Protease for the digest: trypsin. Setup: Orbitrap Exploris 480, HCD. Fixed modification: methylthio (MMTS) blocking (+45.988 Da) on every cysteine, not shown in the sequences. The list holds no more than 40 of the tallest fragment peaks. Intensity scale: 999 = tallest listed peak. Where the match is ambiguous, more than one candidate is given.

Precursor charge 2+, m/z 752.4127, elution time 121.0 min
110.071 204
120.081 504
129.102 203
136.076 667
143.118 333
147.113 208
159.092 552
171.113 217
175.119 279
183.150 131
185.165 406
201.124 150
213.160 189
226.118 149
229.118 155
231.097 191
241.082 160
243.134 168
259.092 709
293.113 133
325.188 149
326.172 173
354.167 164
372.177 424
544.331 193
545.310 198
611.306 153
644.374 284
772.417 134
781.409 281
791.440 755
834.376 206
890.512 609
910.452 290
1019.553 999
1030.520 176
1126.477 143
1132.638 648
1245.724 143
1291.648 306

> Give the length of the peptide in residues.
Residue count: 12.

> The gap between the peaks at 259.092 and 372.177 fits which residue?
The step is 113.085; leucine or isoleucine (L/I) has residue mass 113.084 and matches it.

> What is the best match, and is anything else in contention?
EEIIEVFVQELR - very strong

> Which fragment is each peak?
120.081: F immonium, 175.119: y1, 201.124: internal-EV-CO, 229.118: internal-EV, 231.097: a2, 241.082: b2-H2O, 243.134: internal-EI, 259.092: b2, 354.167: b3-H2O, 372.177: b3, 545.310: y4, 644.374: y5, 791.440: y6, 890.512: y7, 1019.553: y8, 1132.638: y9, 1245.724: y10